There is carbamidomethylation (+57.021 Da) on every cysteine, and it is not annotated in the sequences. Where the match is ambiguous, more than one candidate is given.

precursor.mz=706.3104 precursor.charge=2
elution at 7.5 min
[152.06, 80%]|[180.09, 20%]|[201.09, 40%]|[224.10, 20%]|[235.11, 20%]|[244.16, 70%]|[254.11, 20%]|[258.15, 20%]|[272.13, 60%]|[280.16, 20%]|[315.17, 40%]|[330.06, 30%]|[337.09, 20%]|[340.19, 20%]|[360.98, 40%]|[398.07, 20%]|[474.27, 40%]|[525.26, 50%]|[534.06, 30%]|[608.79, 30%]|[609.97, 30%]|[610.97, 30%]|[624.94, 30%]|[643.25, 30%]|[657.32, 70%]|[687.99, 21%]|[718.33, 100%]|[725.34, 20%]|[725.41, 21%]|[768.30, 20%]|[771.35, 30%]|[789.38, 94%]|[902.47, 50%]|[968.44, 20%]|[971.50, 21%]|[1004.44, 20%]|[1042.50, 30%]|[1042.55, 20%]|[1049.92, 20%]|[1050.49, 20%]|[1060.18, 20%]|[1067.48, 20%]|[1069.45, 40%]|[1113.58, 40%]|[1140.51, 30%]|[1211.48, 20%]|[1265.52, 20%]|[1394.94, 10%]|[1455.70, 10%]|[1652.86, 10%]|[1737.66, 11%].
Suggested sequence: AEAAS[+79.9663]LAEDAQQK
Probability correct: 0.99
Matched intensity: 48%
Bonds covered: 8 of 12
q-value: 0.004
Precursor neutral mass: 1410.606 Da
Identified fragments:
| m/z | ion |
|---|---|
| 201.09 | b2 |
| 254.11 | b3-H2O |
| 258.15 | y2-NH3 |
| 272.13 | b3 |
| 474.27 | y4 |
| 525.26 | b6-H3PO4 |
| 657.32 | precursor-H3PO4 2+ |
| 718.33 | y6 |
| 725.34 | b8-H3PO4 |
| 771.35 | y7-H2O |
| 789.38 | y7 |
| 902.47 | y8 |
| 971.50 | y9-H3PO4 |
| 1042.50 | y10-H3PO4 |
| 1069.45 | y9 |
| 1113.58 | y11-H3PO4 |
| 1140.51 | y10 |
| 1265.52 | b12 |

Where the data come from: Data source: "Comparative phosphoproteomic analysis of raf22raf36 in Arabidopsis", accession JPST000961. Species of origin: Arabidopsis thaliana. Enzyme: trypsin. Instrument | TripleTOF 5600.